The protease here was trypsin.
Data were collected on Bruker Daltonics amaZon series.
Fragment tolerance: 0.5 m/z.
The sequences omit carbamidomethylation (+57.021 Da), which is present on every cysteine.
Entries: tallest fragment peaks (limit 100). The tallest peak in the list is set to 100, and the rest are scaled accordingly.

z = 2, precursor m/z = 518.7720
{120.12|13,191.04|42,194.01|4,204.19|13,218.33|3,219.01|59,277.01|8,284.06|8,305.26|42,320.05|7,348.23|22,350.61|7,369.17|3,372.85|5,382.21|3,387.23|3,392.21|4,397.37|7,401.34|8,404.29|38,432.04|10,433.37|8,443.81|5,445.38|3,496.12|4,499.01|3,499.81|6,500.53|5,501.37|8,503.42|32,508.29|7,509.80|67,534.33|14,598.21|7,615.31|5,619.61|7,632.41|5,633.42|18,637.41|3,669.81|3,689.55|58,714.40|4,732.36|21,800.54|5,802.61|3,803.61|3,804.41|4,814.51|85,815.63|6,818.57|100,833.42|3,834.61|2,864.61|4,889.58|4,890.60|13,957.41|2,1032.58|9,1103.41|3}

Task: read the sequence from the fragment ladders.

The neutral mass of the precursor (m/z 518.7720, 2+) is 1035.529 Da.

Reading from the C-terminal end, the y series starts at water plus a proton (19.018):
y2 204.19: +185.17 = a gap, perhaps A + N, or G + K/Q
y3 305.26: +101.07 = T
y4 404.29: +99.03 = V
y5 503.42: +99.13 = V
y6 632.41: +128.99 = E
y7 689.55: +57.14 = G
y8 818.57: +129.02 = E
y9 889.58: +71.01 = A
Last y ion to whole peptide (MH+): 146.96 = F

b ladder, read from the N-terminal end, beginning with a proton (1.007):
b2 219.01: +218.00 = a gap, perhaps A + F, or A + M(+15.99), or M + S
b3 348.23: +129.22 = E
b? 534.33: +186.10 = a gap, perhaps W, or A + D, or E + G, or S + V
b? 633.42: +99.09 = V
b? 732.36: +98.94 = V
b? 833.42: +101.06 = T
b? 890.60: +57.18 = G
The whole peptide (MH+ - H2O) lies 127.93 above the last b ion, matching K/Q

The peptide FAEGEVVTGK is the match, with a theoretical mass of 1035.524 Da. Note that the steps do not separate K from Q.

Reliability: 99%
What each peak is: {"a2": 191.04, "y2": 204.19, "b2": 219.01, "y3": 305.26, "b3": 348.23, "y4": 404.29, "y9²⁺": 445.38, "y5": 503.42, "precursor-H2O²⁺": 509.80, "b5": 534.33, "y6": 632.41, "b6": 633.42, "y7": 689.55, "b7-H2O": 714.40, "b7": 732.36, "y8-H2O": 800.54, "y8": 818.57, "b8": 833.42, "y9": 889.58, "b9": 890.60}